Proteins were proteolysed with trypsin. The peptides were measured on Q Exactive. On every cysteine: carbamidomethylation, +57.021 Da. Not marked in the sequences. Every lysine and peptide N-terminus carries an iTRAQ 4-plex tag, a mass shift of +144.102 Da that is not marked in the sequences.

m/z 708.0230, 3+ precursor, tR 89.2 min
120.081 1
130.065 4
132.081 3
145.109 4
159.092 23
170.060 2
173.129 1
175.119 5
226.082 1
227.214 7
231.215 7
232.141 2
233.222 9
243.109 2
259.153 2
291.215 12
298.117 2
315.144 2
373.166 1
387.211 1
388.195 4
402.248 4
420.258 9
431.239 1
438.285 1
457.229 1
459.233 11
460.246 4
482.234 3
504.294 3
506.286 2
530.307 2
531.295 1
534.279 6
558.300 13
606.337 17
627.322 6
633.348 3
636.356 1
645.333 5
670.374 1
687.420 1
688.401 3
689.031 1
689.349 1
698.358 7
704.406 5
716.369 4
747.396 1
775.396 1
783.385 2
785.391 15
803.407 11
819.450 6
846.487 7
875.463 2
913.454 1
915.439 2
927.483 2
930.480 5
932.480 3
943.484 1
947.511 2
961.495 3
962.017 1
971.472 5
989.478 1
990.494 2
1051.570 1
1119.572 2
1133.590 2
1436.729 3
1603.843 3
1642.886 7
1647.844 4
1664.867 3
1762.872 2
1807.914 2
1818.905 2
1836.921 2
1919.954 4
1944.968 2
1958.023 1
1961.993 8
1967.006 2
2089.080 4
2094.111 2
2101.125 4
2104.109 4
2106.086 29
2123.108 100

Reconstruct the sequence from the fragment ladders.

Converting the precursor at m/z 708.0230 (3+) to neutral mass gives 2121.047 Da.

In the y series, reading runs from the C-terminus and begins at water plus a proton (19.018):
y1 291.215: +272.197 = K(+144.10)
y2 420.258: +129.043 = E
y3 606.337: +186.079 = W
y5 819.450: +213.113 = a gap that may be G + R, or N + V (this step gives no order)
y6 947.511: +128.061 = Q
y7 1133.590: +186.079 = W
Going from the last y ion to the whole peptide (MH+): 988.46 = residues not identified by this step

The b-ion series, read from the N-terminus, with a start of 1.007 (one proton):
b1 259.153: +258.146 = N with the terminal +144.10
b2 388.195: +129.042 = E
b3 459.233: +71.038 = A
b4 558.300: +99.067 = V
b5 645.333: +87.033 = S
b6 716.369: +71.036 = A
b7 803.407: +87.038 = S
b8 989.478: +186.071 = W

Putting the steps together: NEAVSASWWQ[213.113 Da]WEK. This is not a full sequence.

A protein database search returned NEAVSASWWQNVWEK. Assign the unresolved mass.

213.113: NV, 213.111 by calculation
Its calculated mass is 2121.052 Da, and the precursor gives 2121.047.

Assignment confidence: high, 99%
Peak identities:
cleaved tag 145.11
imm. W 159.09
b1 259.15
y1 291.22
b2 388.20
y2-18 402.25
y2 420.26
a3 431.24
b3 459.23
a4 530.31
b4 558.30
y3 606.34
b5-18 627.32
b5 645.33
b6-18 698.36
b6 716.37
b7-18 785.39
b7 803.41
y5 819.45
y6-17 930.48
y6 947.51
b8-18 971.47
b8 989.48
y7 1133.59